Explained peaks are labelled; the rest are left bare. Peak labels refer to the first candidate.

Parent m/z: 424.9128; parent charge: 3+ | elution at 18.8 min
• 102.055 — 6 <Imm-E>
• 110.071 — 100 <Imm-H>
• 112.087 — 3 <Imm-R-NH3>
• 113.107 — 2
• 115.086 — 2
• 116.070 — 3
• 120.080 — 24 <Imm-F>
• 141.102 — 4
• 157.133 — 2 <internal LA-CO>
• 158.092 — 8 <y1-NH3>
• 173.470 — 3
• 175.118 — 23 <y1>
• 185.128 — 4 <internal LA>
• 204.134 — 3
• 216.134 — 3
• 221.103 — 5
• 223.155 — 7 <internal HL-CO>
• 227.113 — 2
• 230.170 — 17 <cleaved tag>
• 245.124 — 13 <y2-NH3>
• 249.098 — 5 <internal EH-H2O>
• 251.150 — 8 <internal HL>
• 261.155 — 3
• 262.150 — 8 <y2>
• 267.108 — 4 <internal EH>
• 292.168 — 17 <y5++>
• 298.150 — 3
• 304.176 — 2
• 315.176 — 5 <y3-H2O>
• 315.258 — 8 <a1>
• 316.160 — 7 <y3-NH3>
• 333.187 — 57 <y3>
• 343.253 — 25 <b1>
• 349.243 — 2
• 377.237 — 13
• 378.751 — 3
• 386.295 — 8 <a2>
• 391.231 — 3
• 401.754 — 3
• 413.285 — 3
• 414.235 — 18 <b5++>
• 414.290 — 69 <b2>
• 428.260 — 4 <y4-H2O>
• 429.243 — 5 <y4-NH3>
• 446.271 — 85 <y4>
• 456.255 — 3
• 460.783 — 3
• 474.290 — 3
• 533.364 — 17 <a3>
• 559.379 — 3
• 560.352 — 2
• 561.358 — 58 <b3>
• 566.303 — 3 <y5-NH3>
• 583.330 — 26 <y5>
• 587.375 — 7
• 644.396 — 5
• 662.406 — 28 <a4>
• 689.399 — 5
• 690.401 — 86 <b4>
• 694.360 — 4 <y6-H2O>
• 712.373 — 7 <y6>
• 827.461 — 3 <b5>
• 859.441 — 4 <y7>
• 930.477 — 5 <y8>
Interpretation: [TMT6plex]-LAFEHLASR [0.99]
Modified residues: a TMT 6/10/11-plex tag on the N-terminus; Molecular formula: C55[13C]4H94N15[15N]O15; Mass error: -1.8 ppm; Share of listed intensity explained: 89%; Bond coverage: 8 of 8

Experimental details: Species: Thermochaetoides thermophila. Digestion: trypsin. Mass spectrometer Q Exactive Plus, fragmentation HCD.